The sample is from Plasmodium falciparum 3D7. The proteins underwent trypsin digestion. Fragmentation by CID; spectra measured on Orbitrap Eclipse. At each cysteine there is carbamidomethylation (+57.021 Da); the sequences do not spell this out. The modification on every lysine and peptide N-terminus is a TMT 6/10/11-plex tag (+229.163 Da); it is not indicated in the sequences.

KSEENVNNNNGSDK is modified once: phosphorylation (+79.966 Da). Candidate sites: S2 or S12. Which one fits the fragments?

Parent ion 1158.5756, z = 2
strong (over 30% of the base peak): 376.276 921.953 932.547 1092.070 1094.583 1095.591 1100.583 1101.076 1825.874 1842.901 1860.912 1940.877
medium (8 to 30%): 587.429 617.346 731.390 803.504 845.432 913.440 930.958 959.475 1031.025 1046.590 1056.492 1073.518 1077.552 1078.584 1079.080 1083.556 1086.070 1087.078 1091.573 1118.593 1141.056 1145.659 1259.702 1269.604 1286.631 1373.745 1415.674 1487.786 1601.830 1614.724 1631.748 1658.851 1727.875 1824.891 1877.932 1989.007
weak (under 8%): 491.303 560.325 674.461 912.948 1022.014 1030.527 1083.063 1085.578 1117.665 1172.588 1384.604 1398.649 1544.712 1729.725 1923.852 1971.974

With the modification at S12, the peptide reads KSEENVNNNNGS[Phospho]DK. Judged by b_4 at 932.547, b_6 at 1145.659 and b_7 at 1259.702, the fit is to S12 and not to S2.

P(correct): 99%
Ion assignments: y_1 (376.276), y_2 (491.303), y_3-H3PO4 (560.325), b_1 (587.429), y_4-H3PO4 (617.346), b_2 (674.461), y_5-H3PO4 (731.390), b_3 (803.504), y_6-H3PO4 (845.432), b_13-H3PO4^2+ (921.953), b_4 (932.547), y_7-H3PO4 (959.475), b_5 (1046.590), y_8-H3PO4 (1073.518), a_6 (1117.665), b_6 (1145.659), y_9-H3PO4 (1172.588), b_7 (1259.702), y_10-H3PO4 (1286.631), b_8 (1373.745), y_10 (1384.604), y_11-H3PO4 (1415.674), b_9 (1487.786), y_12-H3PO4 (1544.712), b_10 (1601.830), y_13-H3PO4 (1631.748), b_11 (1658.851), b_12-H3PO4 (1727.875), y_13 (1729.725), b_13-H3PO4 (1842.901), b_13-NH3 (1923.852), b_13 (1940.877)